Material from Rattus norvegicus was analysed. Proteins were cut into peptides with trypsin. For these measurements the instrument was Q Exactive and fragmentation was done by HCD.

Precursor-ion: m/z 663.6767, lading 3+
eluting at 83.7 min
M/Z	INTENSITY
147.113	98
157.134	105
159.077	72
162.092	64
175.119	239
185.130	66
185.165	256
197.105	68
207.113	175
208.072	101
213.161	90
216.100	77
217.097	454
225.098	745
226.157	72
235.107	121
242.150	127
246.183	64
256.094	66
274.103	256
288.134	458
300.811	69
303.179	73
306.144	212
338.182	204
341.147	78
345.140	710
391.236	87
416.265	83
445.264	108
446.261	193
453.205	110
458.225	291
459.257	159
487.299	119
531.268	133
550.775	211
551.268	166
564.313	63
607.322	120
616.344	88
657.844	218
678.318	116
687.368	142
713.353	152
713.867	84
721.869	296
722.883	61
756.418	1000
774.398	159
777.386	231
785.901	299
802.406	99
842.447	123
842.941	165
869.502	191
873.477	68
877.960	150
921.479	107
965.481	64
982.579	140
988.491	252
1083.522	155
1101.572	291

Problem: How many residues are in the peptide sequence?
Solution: 17 residues in total.

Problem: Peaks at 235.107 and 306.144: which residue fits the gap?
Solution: The residue matching the gap of 71.037 is alanine (A), residue mass 71.037.

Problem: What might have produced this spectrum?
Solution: FSALQQTLPVENTDNRR (0.99)

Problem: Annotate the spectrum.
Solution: y1 (175.119), a2 (207.113), b2-18 (217.097), b2 (235.107), b3-18 (288.134), b3 (306.144), internal-ENT (345.140), y3 (445.264), y9^2 (550.775), y10^2 (607.322), y11^2 (657.844), y12-17^2 (713.353), y12^2 (721.869), y13-17^2 (777.386), y13^2 (785.901), y14^2 (842.447), y15^2 (877.960), y16^2 (921.479), y9-17 (1083.522)

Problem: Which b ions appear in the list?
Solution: b2 and b3.

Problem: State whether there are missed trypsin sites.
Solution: Missed sites: 1, after R16.

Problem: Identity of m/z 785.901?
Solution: Peak at m/z 785.901, assigned y13^2: the last 13 residues (QQTLPVENTDNRR), charge 2+.